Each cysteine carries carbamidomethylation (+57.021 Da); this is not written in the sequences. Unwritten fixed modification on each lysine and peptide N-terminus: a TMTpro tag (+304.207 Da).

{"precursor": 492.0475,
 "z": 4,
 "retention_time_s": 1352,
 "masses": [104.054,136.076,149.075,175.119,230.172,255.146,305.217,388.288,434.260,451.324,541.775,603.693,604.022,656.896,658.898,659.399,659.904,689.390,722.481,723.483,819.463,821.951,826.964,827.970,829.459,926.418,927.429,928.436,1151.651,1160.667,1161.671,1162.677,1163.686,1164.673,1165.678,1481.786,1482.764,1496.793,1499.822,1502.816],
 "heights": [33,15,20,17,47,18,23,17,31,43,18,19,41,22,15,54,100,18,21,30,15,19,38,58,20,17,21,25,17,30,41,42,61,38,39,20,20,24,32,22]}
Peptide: EYRDVDKK - probable
Molecular formula: C69[13C]21H148N16[15N]6O25
Theoretical neutral mass: 1964.1513 Da
Intensity explained: 11%
Backbone bonds with an ion: 3 of 7
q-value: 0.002
Source protein: Adenylyl cyclase-associated protein 1 (Cap1, P40124)
Organism: Mus musculus
Measured neutral mass: 1964.161 Da
Marked peaks: 136.08: imm(Y), 305.22: intact tag, 434.26: b1, 451.32: y1, 541.78: b6^2

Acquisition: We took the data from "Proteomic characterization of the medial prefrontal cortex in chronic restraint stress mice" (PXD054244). organism=Mus musculus. Medial prefrontal cortex lysed in SDS buffer with protease inhibitors, reduced with DTT, alkylated with iodoacetamide, acetone precipitated, digested, TMT labelled; LC-MS/MS on Orbitrap Fusion Lumos. Experimental condition: material: medial prefrontal cortex. The digesting enzyme was trypsin. Spectra were acquired on Orbitrap Fusion Lumos.